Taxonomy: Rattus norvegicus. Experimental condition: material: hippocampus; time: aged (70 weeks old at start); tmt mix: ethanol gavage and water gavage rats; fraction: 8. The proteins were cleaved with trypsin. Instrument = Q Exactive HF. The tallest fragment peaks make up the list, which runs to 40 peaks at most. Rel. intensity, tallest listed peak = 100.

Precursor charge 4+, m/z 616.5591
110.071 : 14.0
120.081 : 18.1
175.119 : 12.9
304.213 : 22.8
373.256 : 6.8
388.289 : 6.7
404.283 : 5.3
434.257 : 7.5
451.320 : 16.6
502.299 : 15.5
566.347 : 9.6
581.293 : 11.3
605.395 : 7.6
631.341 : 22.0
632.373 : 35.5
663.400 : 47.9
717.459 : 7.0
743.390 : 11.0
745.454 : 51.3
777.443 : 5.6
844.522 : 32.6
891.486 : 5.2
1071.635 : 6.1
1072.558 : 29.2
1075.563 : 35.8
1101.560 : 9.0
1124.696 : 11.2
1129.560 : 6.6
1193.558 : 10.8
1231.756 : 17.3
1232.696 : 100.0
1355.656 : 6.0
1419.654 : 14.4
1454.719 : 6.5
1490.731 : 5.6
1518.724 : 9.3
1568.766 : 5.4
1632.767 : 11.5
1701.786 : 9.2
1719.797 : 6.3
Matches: {"(tmtpro)-EM(ox)FAQEHPEVNSLEEVVR": "confident, 99%"}
Mods: a TMTpro tag on the N-terminus and oxidation on M2; Chemical formula: C100[13C]7H168N26[15N]2O36S; Error: +0.0 ppm; Matched intensity: 30%; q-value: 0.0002; Observed mass: 2462.207 Da; Order not shown by the fragments: F3-H7, P8-E9
Identified fragments: 110.071 -> immonium H; 120.081 -> immonium F; 175.119 -> y1; 373.256 -> y3; 434.257 -> b1; 502.299 -> y4; 581.293 -> b2; 631.341 -> y5; 1129.560 -> b7-CH4SO; 1193.558 -> b7; 1355.656 -> b9-CH4SO; 1419.654 -> b9; 1454.719 -> b10-CH4SO; 1490.731 -> a10; 1518.724 -> b10; 1568.766 -> b11-CH4SO; 1632.767 -> b11; 1701.786 -> b12-H2O; 1719.797 -> b12